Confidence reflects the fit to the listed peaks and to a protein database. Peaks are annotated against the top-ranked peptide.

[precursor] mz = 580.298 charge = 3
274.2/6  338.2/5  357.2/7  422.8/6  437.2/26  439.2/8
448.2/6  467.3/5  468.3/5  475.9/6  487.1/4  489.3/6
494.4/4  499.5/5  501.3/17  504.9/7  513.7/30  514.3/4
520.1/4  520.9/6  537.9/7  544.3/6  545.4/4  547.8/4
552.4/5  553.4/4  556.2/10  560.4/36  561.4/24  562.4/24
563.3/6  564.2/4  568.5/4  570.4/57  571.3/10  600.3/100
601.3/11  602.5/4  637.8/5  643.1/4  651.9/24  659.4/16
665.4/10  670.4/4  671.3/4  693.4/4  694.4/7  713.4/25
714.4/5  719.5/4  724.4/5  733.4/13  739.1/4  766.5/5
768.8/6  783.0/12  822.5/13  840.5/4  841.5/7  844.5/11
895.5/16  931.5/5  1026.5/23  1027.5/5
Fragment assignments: 274.2 y2 +VR, 600.3 y4 +YY, 713.4 y5 +I, 357.2 y5²⁺, 844.5 y6 +M, 422.8 y6²⁺, 537.9 y8²⁺ +TE, 665.4 b6, 766.5 b7 +T, 895.5 b8 +E, 448.2 b8²⁺, 1026.5 b9 +M, 513.7 b9²⁺, 570.4 b10²⁺ +I, 733.4 b12²⁺ +YY, 783.0 b13²⁺ +V, 439.2 b8-H2O²⁺, 437.2 y3 or b4, 651.9 y10²⁺ or b11²⁺, 601.3 y4 13C, 714.4 y5 13C, 1027.5 b9 13C
Likeliest peptide: VHLSEVTEMIYYVR
Match probability: 99%
Chemical formula: C79H123N19O23S
Cleavages seen: 7 of 13
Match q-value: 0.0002
Measured neutral mass: 1737.872 Da
Residues whose order the peaks leave open: V1-V6

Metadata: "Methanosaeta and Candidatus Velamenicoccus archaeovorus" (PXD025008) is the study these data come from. Experimental condition: run type: fraction series; organism: Methanosaeta and Candidatus Velamenicoccus archaeovorus (enrichment culture); material: cells; medium: methanogenic medium with limonene as carbon source; extract: 10 000 S pellet (10kS cells); fraction: gel slice 01. Digestion protease: trypsin. The instrument was LTQ Orbitrap Velos, and the fragmentation method was CID. Fragment m/z values are accurate only to about 0.5.